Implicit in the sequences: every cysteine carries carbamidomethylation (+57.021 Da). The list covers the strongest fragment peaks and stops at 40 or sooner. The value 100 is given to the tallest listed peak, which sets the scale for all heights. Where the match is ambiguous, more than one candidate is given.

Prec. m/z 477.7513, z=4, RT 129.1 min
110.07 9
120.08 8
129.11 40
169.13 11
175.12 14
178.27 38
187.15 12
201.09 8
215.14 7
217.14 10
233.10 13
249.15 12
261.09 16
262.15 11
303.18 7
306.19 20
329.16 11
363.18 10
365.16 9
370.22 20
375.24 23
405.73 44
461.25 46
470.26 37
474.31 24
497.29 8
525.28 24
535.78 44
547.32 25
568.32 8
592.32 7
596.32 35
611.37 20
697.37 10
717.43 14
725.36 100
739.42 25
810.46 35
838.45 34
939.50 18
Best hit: DGRPVAELMEAGAHVISR (0.99)
Formula: C80H134N26O26S | Calculated monoisotopic mass: 1906.9683 Da | Matched intensity: 78% | Bonds covered: 13 of 17 | Protein: Urease subunit gamma (ureA, Q2K512) | Stretches of unproven order: D1-R3, P4-V5, G12-A13
Annotation: 725.36 -> b7, 461.25 -> y9-H2O²⁺, 535.78 -> y10²⁺, 405.73 -> y8²⁺, 470.26 -> y9²⁺, 810.46 -> y8, 596.32 -> b6, 838.45 -> b8, 739.42 -> y7, 474.31 -> y4, 525.28 -> b5, 375.24 -> y3, 611.37 -> y5, 370.22 -> y7²⁺, 306.19 -> y5²⁺, 939.50 -> y9, 261.09 -> internal ME, 175.12 -> y1, 233.10 -> internal ME-CO, 329.16 -> b3, 262.15 -> y2, 697.37 -> a7, 363.18 -> b7²⁺, 110.07 -> H immonium, 568.32 -> a6, 497.29 -> a5, 201.09 -> internal AE, 592.32 -> y11²⁺

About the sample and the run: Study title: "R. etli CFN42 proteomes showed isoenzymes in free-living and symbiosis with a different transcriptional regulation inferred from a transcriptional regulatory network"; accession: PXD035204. Species: Rhizobium etli CFN 42. The sample: strain: CFN42; material: bacteroids from root nodules; setting: symbiosis with Phaseolus vulgaris; time: 18 days post-inoculation. The digest was prepared with trypsin. MS2 spectra: HCD, acquired on LTQ.